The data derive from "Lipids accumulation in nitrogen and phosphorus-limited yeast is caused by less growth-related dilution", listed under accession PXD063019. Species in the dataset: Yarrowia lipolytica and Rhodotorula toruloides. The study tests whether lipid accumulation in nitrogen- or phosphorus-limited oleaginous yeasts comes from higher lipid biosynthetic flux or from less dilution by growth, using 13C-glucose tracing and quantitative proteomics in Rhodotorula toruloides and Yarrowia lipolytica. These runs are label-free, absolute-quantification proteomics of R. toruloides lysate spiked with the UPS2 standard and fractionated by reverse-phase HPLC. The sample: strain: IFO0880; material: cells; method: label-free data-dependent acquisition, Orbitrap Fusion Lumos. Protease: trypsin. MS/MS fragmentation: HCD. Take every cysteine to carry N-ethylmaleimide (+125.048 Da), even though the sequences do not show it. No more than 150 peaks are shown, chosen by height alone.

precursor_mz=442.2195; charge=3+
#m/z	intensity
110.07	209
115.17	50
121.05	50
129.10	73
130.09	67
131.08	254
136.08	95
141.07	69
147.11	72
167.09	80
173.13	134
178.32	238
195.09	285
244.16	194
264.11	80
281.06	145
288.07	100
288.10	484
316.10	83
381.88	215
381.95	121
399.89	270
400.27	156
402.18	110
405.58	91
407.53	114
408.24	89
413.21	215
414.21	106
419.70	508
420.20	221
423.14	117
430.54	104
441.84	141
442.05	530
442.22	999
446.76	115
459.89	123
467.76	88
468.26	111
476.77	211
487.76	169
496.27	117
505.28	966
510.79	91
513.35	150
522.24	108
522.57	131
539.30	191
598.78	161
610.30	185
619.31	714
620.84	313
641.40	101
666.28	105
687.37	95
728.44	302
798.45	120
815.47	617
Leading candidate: SCGHSSQLRPK
Confidence: 0.99
Modified residues: only the fixed ones
Elemental formula: C54H89N19O18S
Mass error: +1.0 ppm
Matched intensity: 55%
Backbone bonds with an ion: 10 of 10
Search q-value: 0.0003
Order not shown by the fragments: none
Explained peaks: 147.11 (y1); 244.16 (y2); 400.27 (y3); 513.35 (y4); 641.40 (y5); 728.44 (y6); 815.47 (y7); 408.24 (y7++); 476.77 (y8++); 505.28 (y9++); 619.31 (y10++); 413.21 (y10+++); 316.10 (b2); 129.10 (y1-H2O); 130.09 (y1-NH3); 798.45 (y7-NH3); 467.76 (y8-H2O++); 468.26 (y8-NH3++); 496.27 (y9-H2O++); 610.30 (y10-H2O++); 288.10 (a2); 442.22 (prec+++); 167.09 (internal GH-CO); 195.09 (internal GH); 110.07 (immonium H)